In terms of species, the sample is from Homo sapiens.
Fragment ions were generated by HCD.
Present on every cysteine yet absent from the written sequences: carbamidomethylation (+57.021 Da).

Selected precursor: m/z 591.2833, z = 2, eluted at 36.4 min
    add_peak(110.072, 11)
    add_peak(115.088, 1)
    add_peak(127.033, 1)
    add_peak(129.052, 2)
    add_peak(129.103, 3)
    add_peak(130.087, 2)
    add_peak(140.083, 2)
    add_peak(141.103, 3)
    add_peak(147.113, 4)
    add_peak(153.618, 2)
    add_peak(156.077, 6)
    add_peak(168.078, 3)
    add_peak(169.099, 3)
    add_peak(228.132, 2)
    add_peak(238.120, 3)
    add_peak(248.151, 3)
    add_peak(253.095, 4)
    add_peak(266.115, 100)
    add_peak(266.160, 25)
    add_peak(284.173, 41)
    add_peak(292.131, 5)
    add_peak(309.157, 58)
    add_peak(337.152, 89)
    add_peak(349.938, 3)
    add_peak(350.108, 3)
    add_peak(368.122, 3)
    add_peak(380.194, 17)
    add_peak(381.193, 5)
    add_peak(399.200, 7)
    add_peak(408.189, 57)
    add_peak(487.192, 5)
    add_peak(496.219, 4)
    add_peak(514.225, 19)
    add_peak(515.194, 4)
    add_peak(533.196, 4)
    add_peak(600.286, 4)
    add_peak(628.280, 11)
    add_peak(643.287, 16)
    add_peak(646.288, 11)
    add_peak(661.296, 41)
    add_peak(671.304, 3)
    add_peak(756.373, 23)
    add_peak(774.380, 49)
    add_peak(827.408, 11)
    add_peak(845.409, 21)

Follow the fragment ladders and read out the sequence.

Precursor m/z 591.2833 at 2+ works out to 1180.552 Da neutral mass.

y fragments, read from the C-terminus, starting with one water and one proton (19.018):
y1 147.113: +128.095 = K
y2 284.173: +137.060 = H
y3 399.200: +115.027 = D
y4 514.225: +115.025 = D
y5 661.296: +147.071 = F
y6 774.380: +113.084 = L/I
y7 845.409: +71.029 = A
What is left from the last y ion to MH+: 336.15 = a gap of unknown composition

Here is the b series, read from the N-terminus and starting from a proton (1.007):
b 266.115: +265.108 = maybe H + Q; order not shown
b 337.152: +71.037 = A
b 408.189: +71.037 = A

Sequence with mass gaps: [265.108 Da]AALFDDHK. Each L may be isoleucine.

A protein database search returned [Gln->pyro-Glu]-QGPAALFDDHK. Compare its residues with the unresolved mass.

Gap 265.108 -> [Gln->pyro-Glu]-QGP (265.106)
The whole peptide comes to 1180.551 Da, against 1180.552 measured.

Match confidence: 0.99
Ions assigned: 110.072 -> imm(H); 129.103 -> y1-H2O; 130.087 -> y1-NH3; 141.103 -> int(PA-CO); 147.113 -> y1; 169.099 -> int(PA); 238.120 -> a3; 253.095 -> int(DH); 266.115 -> b3; 266.160 -> y2-H2O; 284.173 -> y2; 309.157 -> a4; 337.152 -> b4; 368.122 -> int(DDH); 380.194 -> a5; 381.193 -> y3-H2O; 399.200 -> y3; 408.189 -> b5; 496.219 -> y4-H2O; 514.225 -> y4; 643.287 -> y5-H2O; 661.296 -> y5; 756.373 -> y6-H2O; 774.380 -> y6; 827.408 -> y7-H2O; 845.409 -> y7